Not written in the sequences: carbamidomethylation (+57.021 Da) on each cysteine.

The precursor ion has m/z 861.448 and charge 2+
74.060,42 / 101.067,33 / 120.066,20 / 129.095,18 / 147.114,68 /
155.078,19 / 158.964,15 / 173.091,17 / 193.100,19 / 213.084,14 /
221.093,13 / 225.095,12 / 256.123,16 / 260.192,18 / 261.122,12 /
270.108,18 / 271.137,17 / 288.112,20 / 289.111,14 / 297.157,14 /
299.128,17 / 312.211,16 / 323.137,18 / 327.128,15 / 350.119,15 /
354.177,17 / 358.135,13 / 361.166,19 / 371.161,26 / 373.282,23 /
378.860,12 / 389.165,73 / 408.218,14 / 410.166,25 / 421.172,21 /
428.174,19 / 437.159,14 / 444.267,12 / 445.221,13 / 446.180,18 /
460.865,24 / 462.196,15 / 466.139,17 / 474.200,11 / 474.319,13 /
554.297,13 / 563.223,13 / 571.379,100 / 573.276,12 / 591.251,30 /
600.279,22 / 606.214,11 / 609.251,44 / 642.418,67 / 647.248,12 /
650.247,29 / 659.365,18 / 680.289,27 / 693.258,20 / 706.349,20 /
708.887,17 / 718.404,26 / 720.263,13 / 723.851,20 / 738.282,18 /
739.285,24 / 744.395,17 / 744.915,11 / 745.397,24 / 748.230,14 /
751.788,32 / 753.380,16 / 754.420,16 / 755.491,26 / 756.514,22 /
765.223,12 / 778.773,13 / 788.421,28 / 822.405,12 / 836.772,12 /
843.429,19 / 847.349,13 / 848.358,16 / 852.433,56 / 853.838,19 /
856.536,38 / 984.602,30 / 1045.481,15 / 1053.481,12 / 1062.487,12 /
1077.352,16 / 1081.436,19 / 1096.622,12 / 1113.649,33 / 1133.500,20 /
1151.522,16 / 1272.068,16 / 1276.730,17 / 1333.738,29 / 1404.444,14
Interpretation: ESATGYEQTLAPTLLK - 0.99
Mods: none | Intensity explained: 47% | Bond coverage: 12 of 15 | Protein match: Alpha/beta hydrolase (hydD, I3R523) | Position in protein: 159-174 | Organism: Haloferax mediterranei
Peak assignments:
  571.379 y5
  389.165 b4
  147.114 y1
  642.418 y6
  852.433 precursor-H2O++
  609.251 b6
  74.060 Imm-T
  856.536 y8
  1113.649 y10
  591.251 b6-H2O
  984.602 y9
  1333.738 y12
  788.421 y15-NH3++
  371.161 b4-H2O
  755.491 y7
  373.282 y3
  421.172 internal YEQ
  1133.500 b11-H2O
  428.174 b5-H2O
  260.192 y2
  270.108 b3-H2O
  738.282 b7
  446.180 b5
  744.395 y14-H2O++
  708.887 y13-H2O++
  173.091 internal AT
  1276.730 y11
  1151.522 b11
  848.358 b8-H2O
  221.093 internal GY
  474.319 y4
  1096.622 y10-NH3
  1062.487 b10-H2O
  744.915 y14-NH3++

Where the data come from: The sample material stems from Haloferax mediterranei ATCC 33500. enzyme=trypsin. The method of fragmentation was CID.